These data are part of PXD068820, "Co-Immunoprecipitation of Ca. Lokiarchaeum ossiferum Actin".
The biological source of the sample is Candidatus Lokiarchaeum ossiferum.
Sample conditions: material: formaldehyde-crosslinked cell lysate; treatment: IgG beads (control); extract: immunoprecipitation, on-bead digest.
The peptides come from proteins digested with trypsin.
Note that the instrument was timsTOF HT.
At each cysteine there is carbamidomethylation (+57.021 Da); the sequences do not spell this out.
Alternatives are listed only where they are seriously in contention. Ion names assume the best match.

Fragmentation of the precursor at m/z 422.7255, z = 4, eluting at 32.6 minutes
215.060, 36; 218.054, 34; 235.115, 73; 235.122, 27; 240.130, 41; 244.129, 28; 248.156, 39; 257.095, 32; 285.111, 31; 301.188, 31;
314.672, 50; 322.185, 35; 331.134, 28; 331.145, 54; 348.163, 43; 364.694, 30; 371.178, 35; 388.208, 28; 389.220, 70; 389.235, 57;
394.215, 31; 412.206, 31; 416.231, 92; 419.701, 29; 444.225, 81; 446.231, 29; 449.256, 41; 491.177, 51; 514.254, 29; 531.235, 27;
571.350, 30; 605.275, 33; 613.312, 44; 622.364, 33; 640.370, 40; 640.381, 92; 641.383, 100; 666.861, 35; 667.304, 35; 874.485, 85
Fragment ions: 248.156 = y2+, 640.381 = y6+, 389.220 = y7++, 874.485 = y8+, 331.145 = b3+, 444.225 = b4+, 301.188 = y3-H2O+, 622.364 = y6-H2O+, 416.231 = a4+, 244.129 = int AAT, 322.185 = int HLA, 388.208 = int HHL
Peptide call: ICGICPIPHHLAATK
How sure: 0.90
Also possible: n/a
Modifications: only the fixed ones
Error: +1.8 ppm
Share of listed intensity explained: 38%
Bonds covered: 6 of 14
Protein: F420-non-reducing hydrogenase vhc subunit A (NEF87_001639, A0ABY6HPB6)
Residues: 64-78
Organism: Candidatus Lokiarchaeum
Measured neutral mass: 1686.873 Da
Residues whose order the peaks leave open: I1-G3, C5-I7, H10-A13, T14-K15